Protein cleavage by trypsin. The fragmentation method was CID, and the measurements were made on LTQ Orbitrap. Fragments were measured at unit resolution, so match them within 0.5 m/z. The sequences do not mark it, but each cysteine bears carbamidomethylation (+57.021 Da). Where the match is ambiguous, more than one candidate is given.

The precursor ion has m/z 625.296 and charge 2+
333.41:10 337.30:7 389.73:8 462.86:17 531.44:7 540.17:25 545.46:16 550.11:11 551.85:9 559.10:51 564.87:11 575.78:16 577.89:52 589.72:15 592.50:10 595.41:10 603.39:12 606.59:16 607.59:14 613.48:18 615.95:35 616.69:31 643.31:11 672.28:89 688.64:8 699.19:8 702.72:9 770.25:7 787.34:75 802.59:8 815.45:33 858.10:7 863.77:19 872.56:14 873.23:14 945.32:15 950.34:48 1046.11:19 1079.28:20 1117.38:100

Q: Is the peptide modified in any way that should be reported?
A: Modifications to report: none.

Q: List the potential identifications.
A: AVEYDPNRTAN, probability 0.99

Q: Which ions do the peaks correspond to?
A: 462.86 is b4, 540.17 is y9^2+, 550.11 is a5 or b10-18^2+, 559.10 is b10^2+, 577.89 is b5, 589.72 is y10^2+, 615.95 is precursor-18^2+, 672.28 is y6, 770.25 is y7-17, 787.34 is y7, 945.32 is b8, 950.34 is y8, 1079.28 is y9, 1117.38 is b10

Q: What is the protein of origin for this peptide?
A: Large ribosomal subunit protein uL2 (rplB, A0A2T5IPC1), residues 80 to 90.

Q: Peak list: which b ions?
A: b4, b5, b8 and b10.

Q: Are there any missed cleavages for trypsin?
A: 1 missed: after R8.

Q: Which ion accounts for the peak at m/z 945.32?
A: m/z 945.32 corresponds to b8, i.e. the first 8 residues (AVEYDPNR), charge 1+.